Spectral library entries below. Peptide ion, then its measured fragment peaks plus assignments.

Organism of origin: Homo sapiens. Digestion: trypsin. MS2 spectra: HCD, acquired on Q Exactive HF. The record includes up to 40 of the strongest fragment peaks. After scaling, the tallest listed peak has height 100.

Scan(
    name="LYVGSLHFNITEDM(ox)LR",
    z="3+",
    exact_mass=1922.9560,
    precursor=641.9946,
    peaks=[
    (136.08, 65, "Y immonium"),
    (141.10, 6),
    (169.10, 7),
    (173.13, 21),
    (175.12, 9, "y1"),
    (201.12, 36),
    (203.10, 13),
    (231.10, 23),
    (244.17, 8),
    (249.16, 61, "a2"),
    (262.15, 8),
    (277.16, 26, "b2"),
    (300.19, 6),
    (493.27, 48),
    (504.28, 8),
    (543.31, 5),
    (614.31, 5, "y10-64(2+)"),
    (617.37, 8),
    (646.31, 11, "y10(2+)"),
    (716.35, 9, "y6-64"),
    (742.88, 8, "y13-64(2+)"),
    (746.41, 10),
    (771.43, 11),
    (774.88, 13, "y13(2+)"),
    (780.36, 13, "y6"),
    (792.41, 16, "y14-64(2+)"),
    (817.44, 20),
    (824.41, 20, "y14(2+)"),
    (874.44, 5),
    (888.48, 17),
    (893.44, 6, "y7"),
    (905.94, 7, "y15(2+)"),
    (941.53, 23),
    (943.48, 14, "y8-64"),
    (985.53, 100),
    (1007.48, 15, "y8"),
    (1054.62, 21),
    (1084.61, 6),
    (1090.55, 18, "y9-64"),
    (1154.55, 19, "y9")
]
)
Probability: 99%

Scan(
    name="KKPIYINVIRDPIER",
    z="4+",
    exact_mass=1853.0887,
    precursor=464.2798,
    peaks=[
    (129.10, 23, "b2(2+)"),
    (130.07, 10),
    (130.09, 6),
    (132.08, 7),
    (136.08, 23, "Y immonium"),
    (147.11, 10),
    (159.09, 26),
    (170.06, 15),
    (175.12, 22, "y1"),
    (183.15, 6),
    (186.13, 10),
    (187.09, 7),
    (201.12, 13),
    (233.17, 16),
    (241.13, 23),
    (249.16, 7),
    (258.16, 42),
    (269.13, 7),
    (286.16, 8),
    (293.19, 7),
    (301.71, 9),
    (349.70, 9),
    (449.76, 9, "y7(2+)"),
    (462.27, 16),
    (499.29, 8, "y8(2+)"),
    (499.34, 8),
    (514.30, 25, "y4"),
    (556.32, 47, "y9(2+)"),
    (561.80, 8),
    (588.80, 10),
    (598.33, 11),
    (612.86, 16, "y10(2+)"),
    (615.36, 7),
    (630.40, 9, "b5"),
    (641.28, 100),
    (651.35, 7),
    (666.32, 27),
    (698.40, 12),
    (740.34, 35),
    (792.47, 6)
]
)
Probability: 99%

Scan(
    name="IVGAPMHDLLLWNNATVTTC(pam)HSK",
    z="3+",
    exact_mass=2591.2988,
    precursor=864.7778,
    peaks=[
    (185.16, 55, "a2"),
    (213.16, 20, "b2"),
    (270.18, 38, "b3"),
    (371.20, 16, "y3"),
    (545.25, 24, "y4"),
    (571.32, 36),
    (594.27, 12, "PMHDL internal"),
    (619.29, 25),
    (646.30, 27, "y5"),
    (690.32, 17),
    (707.36, 24),
    (708.34, 14),
    (747.35, 77, "y6"),
    (820.44, 21),
    (821.42, 20),
    (835.41, 24),
    (846.42, 63, "y7"),
    (894.41, 15),
    (929.44, 13, "y8-18"),
    (934.48, 36, "b9"),
    (947.46, 97, "y8"),
    (951.43, 76),
    (1006.51, 15),
    (1018.50, 39, "y9"),
    (1047.57, 71, "b10"),
    (1050.51, 27),
    (1118.53, 17),
    (1126.55, 20, "y19(2+)"),
    (1132.54, 39, "y10"),
    (1134.55, 16),
    (1151.55, 25),
    (1160.65, 100, "b11"),
    (1162.64, 13),
    (1190.58, 14, "y21(2+)"),
    (1229.57, 14, "y11-17"),
    (1246.59, 39, "y11"),
    (1346.74, 22, "b12"),
    (1347.72, 14),
    (1415.64, 16, "y12-17"),
    (1432.68, 31, "y12")
]
)
Probability: 99%

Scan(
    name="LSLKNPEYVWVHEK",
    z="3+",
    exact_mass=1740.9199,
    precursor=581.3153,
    peaks=[
    (120.08, 24),
    (129.10, 64, "y1-18"),
    (130.09, 9, "y1-17"),
    (136.08, 100, "Y immonium"),
    (147.11, 12, "y1"),
    (159.09, 25, "W immonium"),
    (173.13, 46, "a2"),
    (175.12, 13),
    (193.10, 59),
    (200.09, 9),
    (201.12, 25, "b2"),
    (227.10, 10, "PE internal"),
    (235.14, 9),
    (237.13, 11, "VH internal"),
    (246.16, 9),
    (267.11, 16, "HE internal"),
    (276.16, 9, "y2"),
    (407.70, 9),
    (413.21, 49, "y3"),
    (423.21, 14, "WVH internal"),
    (441.23, 13),
    (443.26, 10, "SLKN internal"),
    (446.23, 13),
    (512.28, 28, "y4"),
    (556.35, 27, "b5"),
    (609.28, 15),
    (617.29, 12),
    (698.36, 69, "y5"),
    (760.85, 9),
    (761.36, 10),
    (782.44, 25, "b7"),
    (797.43, 30, "y6"),
    (804.39, 9),
    (814.40, 13),
    (933.45, 11),
    (945.50, 11, "b8"),
    (960.49, 41, "y7"),
    (1080.50, 22),
    (1186.60, 24, "y9"),
    (1300.64, 13, "y10")
]
)
Probability: 99%